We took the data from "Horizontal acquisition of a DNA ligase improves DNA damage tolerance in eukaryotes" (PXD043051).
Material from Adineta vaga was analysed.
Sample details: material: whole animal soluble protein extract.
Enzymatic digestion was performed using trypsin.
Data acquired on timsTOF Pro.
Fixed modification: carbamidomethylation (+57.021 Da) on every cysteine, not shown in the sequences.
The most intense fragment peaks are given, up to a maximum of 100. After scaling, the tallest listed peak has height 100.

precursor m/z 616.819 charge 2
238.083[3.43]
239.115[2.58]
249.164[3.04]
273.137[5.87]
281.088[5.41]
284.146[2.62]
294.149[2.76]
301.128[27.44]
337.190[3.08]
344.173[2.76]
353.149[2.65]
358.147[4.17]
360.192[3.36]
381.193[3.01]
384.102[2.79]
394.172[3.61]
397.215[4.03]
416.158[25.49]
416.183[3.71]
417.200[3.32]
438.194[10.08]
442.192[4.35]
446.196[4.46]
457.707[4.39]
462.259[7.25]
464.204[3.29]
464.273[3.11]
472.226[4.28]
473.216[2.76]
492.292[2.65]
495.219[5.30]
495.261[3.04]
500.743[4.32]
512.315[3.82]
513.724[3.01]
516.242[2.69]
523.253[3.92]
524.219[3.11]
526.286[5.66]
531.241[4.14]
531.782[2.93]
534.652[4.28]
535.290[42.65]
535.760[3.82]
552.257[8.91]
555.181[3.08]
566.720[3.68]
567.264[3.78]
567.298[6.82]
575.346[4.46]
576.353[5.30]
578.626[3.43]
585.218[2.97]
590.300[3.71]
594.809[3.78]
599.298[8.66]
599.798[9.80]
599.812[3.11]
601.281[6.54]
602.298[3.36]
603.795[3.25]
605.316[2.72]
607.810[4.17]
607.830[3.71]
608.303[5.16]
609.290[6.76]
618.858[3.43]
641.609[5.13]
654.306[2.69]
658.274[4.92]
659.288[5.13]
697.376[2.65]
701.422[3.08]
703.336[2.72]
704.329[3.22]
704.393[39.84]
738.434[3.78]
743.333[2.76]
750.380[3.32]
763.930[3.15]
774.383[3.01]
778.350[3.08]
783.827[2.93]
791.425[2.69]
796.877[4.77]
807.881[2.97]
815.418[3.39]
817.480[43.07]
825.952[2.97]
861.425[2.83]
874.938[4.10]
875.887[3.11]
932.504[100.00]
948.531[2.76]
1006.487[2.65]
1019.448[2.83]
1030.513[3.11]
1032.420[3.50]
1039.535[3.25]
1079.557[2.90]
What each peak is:
273.137	a2
301.128	b2
416.158	b3
417.200	int. EISS
462.259	y4
473.216	b8(2+)
495.219	int. HDIE
526.286	y9-18(2+)
535.290	y9(2+)
575.346	y5
607.810	p-18(2+)
608.303	p-17(2+)
658.274	b5
704.393	y6
817.480	y7
932.504	y8
Best hit: YHDIEISSIR 0.99
PTMs: none; Monoisotopic mass: 1231.6197 Da; Share of listed intensity explained: 51%; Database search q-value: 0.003; Observed mass: 1231.623 Da